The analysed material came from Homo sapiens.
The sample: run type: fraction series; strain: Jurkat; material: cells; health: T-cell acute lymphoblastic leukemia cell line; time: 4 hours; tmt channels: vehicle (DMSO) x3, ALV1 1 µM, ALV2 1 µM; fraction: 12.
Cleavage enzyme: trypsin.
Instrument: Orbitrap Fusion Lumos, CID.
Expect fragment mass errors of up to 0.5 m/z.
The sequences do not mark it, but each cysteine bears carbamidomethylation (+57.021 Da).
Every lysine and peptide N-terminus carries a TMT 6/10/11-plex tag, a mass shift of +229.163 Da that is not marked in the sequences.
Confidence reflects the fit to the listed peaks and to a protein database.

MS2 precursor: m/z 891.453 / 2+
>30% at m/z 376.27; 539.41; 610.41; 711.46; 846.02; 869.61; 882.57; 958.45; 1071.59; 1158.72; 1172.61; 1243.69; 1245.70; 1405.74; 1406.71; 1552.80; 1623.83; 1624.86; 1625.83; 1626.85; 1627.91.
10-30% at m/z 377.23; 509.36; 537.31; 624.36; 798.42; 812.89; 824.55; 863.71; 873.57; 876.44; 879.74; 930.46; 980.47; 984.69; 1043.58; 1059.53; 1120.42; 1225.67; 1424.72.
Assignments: 376.27: y1 | 509.36: a2 | 537.31: b2 | 539.41: y2 | 610.41: y3 | 624.36: b3 | 711.46: y4 | 798.42: b5 | 824.55: y5 | 882.57: parent-H2O^2+ | 930.46: a6 | 958.45: b6 | 984.69: y6 | 1043.58: a7 | 1071.59: y7 | 1158.72: y8 | 1172.61: b8 | 1225.67: b9-H2O | 1243.69: b9 | 1245.70: y9 | 1405.74: y10
Candidates:
* FCSSSCITAYK, probability 99%
Elemental formula: C72[13C]8H126N16[15N]2O23S2; Calculated mass: 1780.8894 Da; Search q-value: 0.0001; Protein: Zinc finger MYM-type protein 4 (ZMYM4, Q5VZL5); Protein positions: 512-522; Protein's organism: Homo sapiens; Neutral mass: 1780.891 Da; Order taken from the database: none